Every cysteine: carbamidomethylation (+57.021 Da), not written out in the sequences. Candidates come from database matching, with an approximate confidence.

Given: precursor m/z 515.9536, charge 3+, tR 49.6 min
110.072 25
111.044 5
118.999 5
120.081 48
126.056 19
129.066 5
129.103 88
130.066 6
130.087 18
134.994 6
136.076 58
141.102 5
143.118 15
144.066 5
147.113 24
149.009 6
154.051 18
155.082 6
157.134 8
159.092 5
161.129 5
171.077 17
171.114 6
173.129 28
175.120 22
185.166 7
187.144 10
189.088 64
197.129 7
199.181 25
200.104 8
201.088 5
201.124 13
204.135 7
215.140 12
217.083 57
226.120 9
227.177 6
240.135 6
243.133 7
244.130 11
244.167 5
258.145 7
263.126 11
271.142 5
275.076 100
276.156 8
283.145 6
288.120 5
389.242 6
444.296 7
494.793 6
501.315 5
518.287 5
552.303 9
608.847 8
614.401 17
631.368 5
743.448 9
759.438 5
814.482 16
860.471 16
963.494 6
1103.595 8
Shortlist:
1. SEIIDKTQLEIEK - near certain, 99%
Calculated monoisotopic mass: 1544.8298 Da
Precursor error: +6.0 ppm
Organism: Kuenenia stuttgartiensis
Precursor neutral mass: 1544.839 Da
Order not fixed by the main ion series: S1-E2
Fragment ions:
| m/z | ion |
|---|---|
| 129.10 | y1-18 |
| 130.07 | y2-17^2 |
| 130.09 | y1-17 |
| 147.11 | y1 |
| 189.09 | a2 |
| 217.08 | b2 |
| 258.15 | y2-18 |
| 276.16 | y2 |
| 389.24 | y3 |
| 494.79 | y8^2 |
| 518.29 | y4 |
| 552.30 | y9^2 |
| 608.85 | y10^2 |
| 631.37 | y5 |
| 759.44 | y6 |
| 860.47 | y7 |
| 1103.60 | y9 |

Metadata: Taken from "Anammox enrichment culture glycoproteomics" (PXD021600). Species listed for the study: Candidatus Kuenenia stuttgartensis and Candidatus Brocadia sapporoensis. Sample conditions: material: enrichment culture biomass. The protein sample was treated with trypsin for digestion. Precursors were fragmented using HCD; instrument: Q Exactive.